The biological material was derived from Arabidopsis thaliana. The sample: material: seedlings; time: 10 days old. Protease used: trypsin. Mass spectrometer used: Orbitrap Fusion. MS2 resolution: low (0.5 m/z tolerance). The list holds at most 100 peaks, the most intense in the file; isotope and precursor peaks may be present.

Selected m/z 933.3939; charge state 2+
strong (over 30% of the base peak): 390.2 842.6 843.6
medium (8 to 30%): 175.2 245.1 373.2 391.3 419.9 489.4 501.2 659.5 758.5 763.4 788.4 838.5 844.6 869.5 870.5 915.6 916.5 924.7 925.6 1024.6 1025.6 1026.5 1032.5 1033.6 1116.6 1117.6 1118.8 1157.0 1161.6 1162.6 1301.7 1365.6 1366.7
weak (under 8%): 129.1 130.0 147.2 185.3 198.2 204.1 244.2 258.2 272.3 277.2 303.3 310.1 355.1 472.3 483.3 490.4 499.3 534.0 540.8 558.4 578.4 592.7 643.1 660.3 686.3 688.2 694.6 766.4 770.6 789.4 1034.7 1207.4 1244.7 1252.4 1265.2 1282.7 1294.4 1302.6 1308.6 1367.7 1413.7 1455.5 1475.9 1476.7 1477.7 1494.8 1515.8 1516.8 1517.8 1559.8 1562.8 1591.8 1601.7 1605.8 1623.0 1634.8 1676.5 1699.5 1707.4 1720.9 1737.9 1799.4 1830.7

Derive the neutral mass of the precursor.
1864.773 Da, found by subtracting 1.00728 from the m/z and multiplying the difference by 2.

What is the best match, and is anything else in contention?
- GADEQGM[+15.9949]EDEEGLVSQR - 99%

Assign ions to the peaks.
175.2 [y1+ +R], 303.3 [y2+ +Q], 390.2 [y3+ +S], 489.4 [y4+ +V], 659.5 [y6+ +GL], 788.4 [y7+ +E], 1032.5 [y9+ +DE], 1161.6 [y10+ +E], 1308.6 [y11+ +M[+15.9949]], 1365.6 [y12+ +G], 869.5 [y15++ +DEQ], 129.1 [b2+ +GA], 244.2 [b3+ +D], 373.2 [b4+ +E], 501.2 [b5+ +Q], 558.4 [b6+ +G], 1207.4 [b11+], 472.3 [y4-NH3+], 770.6 [y7-H2O+], 355.1 [b4-H2O+], 483.3 [b5-H2O+], 688.2 [b7-NH3+], 924.7 [precursor-H2O++], 391.3 [y3+ iso1], 490.4 [y4+ iso1], 660.3 [y6+ iso1], 789.4 [y7+ iso1], 1033.6 [y9+ iso1], 1162.6 [y10+ iso1], 1366.7 [y12+ iso1]

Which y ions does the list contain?
y1, y2, y3, y4, y6, y7, y9, y10, y11, y12 and y15.

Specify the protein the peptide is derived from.
Coronatine-insensitive protein 1 (COI1, O04197), residues 352 to 368.